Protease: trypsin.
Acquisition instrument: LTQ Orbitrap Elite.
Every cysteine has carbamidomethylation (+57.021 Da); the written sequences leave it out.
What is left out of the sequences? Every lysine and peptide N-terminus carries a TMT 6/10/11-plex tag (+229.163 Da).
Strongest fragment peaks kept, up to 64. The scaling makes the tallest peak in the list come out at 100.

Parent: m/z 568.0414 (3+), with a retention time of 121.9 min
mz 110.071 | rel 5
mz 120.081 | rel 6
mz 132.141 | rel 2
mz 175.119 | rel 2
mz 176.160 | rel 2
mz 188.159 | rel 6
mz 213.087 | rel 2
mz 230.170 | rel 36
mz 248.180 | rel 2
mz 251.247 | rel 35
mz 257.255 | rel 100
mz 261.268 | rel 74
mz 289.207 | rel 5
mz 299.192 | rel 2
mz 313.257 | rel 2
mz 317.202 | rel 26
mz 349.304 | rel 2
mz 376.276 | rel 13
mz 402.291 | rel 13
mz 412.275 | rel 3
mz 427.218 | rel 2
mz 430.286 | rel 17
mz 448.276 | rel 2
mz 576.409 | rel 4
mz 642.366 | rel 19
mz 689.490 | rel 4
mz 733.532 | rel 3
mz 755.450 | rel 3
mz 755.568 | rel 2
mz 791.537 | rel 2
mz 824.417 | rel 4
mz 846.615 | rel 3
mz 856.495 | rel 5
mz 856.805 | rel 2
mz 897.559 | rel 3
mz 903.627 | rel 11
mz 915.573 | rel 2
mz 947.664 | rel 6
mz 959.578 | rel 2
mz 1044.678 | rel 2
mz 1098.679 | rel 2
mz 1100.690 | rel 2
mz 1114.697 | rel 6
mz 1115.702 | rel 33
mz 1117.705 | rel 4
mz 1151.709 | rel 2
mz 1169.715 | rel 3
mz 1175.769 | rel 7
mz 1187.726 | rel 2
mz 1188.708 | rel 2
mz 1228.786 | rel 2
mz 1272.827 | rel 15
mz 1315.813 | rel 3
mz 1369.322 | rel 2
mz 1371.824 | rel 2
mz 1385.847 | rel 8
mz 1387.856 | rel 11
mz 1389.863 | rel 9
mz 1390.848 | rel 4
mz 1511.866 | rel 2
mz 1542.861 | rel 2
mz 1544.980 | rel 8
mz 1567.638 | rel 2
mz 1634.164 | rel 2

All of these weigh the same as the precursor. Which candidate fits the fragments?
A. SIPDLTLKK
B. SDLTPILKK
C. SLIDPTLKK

It is A, SIPDLTLKK. For the b and y ions, the match counts are 11 for A, 5 for B and 9 for C.

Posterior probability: 99%
Peak assignments:
230.170 → cleaved tag
289.207 → a1
317.202 → b1
376.276 → y1
402.291 → a2
412.275 → b2-H2O
427.218 → internal-PDLT
430.286 → b2
642.366 → b4
733.532 → y2
755.450 → b5
846.615 → y3
856.495 → b6
897.559 → internal-PDLTLK
947.664 → y4
1175.769 → y6
1272.827 → y7